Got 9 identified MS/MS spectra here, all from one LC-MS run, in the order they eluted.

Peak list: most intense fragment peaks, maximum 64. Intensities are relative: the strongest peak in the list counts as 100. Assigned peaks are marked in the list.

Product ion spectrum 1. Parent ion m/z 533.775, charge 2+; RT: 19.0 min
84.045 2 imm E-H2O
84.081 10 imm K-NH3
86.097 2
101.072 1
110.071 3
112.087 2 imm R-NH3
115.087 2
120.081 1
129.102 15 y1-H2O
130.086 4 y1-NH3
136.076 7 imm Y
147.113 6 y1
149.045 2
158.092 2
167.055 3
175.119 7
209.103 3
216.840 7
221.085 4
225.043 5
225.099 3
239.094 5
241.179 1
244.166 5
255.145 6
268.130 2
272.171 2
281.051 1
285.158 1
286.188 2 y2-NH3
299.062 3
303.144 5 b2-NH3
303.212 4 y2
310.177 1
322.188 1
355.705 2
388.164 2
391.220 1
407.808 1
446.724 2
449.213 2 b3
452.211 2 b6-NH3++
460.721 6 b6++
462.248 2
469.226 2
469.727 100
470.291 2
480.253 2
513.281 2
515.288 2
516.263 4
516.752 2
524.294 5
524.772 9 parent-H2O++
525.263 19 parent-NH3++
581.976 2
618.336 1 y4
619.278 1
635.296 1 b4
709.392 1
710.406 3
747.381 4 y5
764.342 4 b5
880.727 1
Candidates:
1) YREWERK, very high
Theoretical neutral mass: 1065.5356 Da | Protein match: E3 ubiquitin-protein ligase RBBP6 (Rbbp6, P97868)

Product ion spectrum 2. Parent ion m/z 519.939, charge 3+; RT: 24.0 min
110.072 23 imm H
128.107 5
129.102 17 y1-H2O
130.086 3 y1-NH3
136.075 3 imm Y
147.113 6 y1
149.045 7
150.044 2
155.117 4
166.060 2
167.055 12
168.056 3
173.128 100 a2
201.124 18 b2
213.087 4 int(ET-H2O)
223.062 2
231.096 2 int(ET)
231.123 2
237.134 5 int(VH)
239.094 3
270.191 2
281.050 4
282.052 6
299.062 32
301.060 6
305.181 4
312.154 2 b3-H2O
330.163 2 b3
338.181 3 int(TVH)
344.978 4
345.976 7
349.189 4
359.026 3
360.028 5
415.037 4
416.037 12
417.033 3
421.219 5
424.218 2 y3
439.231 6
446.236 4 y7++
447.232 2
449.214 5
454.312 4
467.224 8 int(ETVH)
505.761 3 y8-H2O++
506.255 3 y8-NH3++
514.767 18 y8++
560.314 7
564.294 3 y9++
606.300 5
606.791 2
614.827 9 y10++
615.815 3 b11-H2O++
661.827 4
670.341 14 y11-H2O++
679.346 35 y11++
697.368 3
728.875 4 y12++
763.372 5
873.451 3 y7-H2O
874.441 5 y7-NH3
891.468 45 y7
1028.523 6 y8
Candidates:
1) TVETVHPVRDNYK, very high
Theoretical neutral mass: 1556.7947 Da | Protein match: HECT domain E3 ubiquitin protein ligase 4 (Hectd4, E9Q2E4)

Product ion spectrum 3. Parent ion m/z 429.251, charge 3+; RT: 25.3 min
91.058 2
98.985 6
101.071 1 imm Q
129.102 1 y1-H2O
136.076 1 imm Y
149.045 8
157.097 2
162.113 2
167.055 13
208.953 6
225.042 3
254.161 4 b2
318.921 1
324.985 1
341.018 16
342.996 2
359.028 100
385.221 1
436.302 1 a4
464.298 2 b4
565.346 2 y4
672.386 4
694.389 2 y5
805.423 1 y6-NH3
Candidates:
1) RPPLQEYVRK, high
Theoretical neutral mass: 1284.7303 Da | Protein match: Regulator of nonsense transcripts 2 (Upf2, A2AT37)

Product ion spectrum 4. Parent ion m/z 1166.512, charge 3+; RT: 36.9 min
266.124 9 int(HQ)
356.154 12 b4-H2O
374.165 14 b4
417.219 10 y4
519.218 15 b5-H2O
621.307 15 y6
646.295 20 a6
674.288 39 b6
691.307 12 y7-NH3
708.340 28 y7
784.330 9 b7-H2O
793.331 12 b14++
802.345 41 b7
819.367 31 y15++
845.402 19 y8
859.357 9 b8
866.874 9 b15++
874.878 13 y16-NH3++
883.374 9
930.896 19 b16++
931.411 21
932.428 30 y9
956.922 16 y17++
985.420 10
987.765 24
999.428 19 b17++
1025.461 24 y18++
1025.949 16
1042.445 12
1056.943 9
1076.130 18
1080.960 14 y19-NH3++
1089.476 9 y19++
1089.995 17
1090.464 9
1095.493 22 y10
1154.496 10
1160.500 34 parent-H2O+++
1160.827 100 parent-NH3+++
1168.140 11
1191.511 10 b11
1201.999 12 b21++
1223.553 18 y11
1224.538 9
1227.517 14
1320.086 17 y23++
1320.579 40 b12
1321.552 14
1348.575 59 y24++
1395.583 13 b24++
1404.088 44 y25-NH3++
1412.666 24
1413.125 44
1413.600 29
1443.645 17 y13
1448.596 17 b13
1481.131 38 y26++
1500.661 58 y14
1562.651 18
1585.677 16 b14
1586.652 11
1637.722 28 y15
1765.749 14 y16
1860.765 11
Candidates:
1) GSQTYHQGGQFEQHFQHGGYQYSHSGFGQGR, very high
Theoretical neutral mass: 3496.5107 Da | Protein match: Protein FAM98A (Fam98a, Q3TJZ6)

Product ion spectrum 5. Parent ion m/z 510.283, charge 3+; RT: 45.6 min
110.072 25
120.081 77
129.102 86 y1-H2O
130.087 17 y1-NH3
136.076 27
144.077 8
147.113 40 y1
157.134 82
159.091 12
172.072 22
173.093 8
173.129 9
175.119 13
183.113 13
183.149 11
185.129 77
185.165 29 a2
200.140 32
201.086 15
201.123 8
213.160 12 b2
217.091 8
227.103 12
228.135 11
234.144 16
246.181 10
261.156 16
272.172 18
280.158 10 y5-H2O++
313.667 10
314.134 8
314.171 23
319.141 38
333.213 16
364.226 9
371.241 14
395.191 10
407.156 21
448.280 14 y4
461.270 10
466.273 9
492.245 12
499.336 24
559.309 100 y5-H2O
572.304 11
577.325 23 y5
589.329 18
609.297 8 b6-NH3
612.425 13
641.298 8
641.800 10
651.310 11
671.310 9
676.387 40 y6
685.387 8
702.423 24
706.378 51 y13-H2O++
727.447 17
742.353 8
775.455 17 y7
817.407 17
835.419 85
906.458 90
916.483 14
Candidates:
1) VLNGNQQVVETSLK, high
Theoretical neutral mass: 1527.8257 Da | Protein match: FMR1-interacting protein NUFIP2 (Nufip2, Q5F2E7)

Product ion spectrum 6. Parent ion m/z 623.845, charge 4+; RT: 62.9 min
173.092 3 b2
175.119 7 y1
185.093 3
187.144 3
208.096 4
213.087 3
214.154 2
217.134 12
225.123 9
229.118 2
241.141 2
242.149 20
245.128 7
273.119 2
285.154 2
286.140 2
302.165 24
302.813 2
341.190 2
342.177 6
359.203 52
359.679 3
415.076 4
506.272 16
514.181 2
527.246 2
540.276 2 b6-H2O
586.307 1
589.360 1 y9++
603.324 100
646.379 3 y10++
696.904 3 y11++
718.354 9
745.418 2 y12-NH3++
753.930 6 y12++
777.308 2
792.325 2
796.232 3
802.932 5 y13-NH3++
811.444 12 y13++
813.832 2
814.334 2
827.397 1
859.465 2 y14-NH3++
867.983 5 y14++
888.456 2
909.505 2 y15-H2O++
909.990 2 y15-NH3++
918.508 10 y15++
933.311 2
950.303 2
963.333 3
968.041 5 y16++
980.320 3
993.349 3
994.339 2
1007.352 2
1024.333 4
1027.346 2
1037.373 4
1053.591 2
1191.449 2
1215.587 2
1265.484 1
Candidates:
1) TATNGLVTLDNTNLQIHRELLR, high
Theoretical neutral mass: 2491.3507 Da | Protein match: HECT domain E3 ubiquitin protein ligase 4 (Hectd4, E9Q2E4)

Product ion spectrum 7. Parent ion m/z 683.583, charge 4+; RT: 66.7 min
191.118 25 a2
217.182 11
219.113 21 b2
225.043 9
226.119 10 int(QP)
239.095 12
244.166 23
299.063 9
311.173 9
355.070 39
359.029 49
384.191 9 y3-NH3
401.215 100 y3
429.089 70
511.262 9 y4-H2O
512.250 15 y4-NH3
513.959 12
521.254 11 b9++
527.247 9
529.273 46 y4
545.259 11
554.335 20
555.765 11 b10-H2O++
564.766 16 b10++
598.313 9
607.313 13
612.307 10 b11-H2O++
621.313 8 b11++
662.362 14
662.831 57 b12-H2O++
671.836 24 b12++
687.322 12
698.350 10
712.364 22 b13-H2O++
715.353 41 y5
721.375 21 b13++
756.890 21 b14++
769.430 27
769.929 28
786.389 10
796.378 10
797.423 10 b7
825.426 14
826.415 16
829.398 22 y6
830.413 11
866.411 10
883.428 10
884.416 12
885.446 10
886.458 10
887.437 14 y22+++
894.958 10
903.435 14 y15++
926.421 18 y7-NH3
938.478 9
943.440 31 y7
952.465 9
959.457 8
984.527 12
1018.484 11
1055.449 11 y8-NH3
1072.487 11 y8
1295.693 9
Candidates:
1) AFVKDVHEDSITVAFENNWQPER, very high
Theoretical neutral mass: 2730.3038 Da | Protein match: Fragile X messenger ribonucleoprotein 1 (Fmr1, P35922)

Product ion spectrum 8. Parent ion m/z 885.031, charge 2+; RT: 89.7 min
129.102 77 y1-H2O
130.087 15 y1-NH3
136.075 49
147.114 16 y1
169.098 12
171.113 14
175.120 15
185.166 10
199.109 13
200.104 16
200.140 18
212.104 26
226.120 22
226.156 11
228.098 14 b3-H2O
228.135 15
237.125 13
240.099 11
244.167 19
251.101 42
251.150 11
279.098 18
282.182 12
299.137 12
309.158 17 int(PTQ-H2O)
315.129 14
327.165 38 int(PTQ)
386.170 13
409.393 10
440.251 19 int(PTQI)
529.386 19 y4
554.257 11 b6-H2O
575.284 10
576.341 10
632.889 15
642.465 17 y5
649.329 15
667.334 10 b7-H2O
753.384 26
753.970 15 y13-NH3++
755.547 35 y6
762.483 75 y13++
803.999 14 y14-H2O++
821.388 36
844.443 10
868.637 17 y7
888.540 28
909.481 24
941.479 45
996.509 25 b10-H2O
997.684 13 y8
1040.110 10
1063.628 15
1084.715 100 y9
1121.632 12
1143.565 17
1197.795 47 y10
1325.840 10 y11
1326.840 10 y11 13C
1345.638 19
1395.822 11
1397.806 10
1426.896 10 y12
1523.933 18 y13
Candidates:
1) GSTPTQISEIIIRLIK, very high
Theoretical neutral mass: 1768.0458 Da | Protein match: E3 ubiquitin-protein ligase MYCBP2 (Mycbp2, Q7TPH6)

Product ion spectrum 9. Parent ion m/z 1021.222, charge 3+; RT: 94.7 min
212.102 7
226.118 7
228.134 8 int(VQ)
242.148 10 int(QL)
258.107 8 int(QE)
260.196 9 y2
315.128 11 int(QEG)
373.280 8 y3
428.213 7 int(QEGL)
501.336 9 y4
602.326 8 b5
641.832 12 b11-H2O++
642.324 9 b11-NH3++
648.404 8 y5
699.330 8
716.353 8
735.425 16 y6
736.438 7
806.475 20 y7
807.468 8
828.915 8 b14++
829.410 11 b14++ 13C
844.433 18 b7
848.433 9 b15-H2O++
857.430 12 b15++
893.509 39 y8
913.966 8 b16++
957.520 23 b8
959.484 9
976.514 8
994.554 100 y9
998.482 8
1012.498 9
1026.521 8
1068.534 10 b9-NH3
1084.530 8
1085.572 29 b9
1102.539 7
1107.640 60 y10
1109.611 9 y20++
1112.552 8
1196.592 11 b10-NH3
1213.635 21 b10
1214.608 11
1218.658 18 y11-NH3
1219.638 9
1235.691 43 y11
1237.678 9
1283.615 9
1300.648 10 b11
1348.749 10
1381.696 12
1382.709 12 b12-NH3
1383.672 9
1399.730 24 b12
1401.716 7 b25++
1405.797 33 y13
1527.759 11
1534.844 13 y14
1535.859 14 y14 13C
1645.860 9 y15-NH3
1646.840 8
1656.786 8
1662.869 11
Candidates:
1) KITMQNQLQQSVQEGLQITSASFQLIK, high
Theoretical neutral mass: 3060.6278 Da | Protein match: Myotubularin-related protein 13 (Sbf2, E9PXF8)

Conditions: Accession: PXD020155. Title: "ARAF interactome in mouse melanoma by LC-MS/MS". Species of origin: Mus musculus. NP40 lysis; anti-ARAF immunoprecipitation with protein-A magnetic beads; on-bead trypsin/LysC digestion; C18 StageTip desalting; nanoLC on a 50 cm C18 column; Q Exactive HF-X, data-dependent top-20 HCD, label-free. Experimental condition: strain: NRAS-mutated mouse melanoma cells; material: cultured melanoma cells; medium: HAM F-12 with 10% fetal bovine serum; extract: anti-ARAF immunoprecipitation, on-bead tryptic digest. Digestion enzyme: trypsin. Mass spectrometer: Q Exactive HF-X. Fragmentation method: HCD.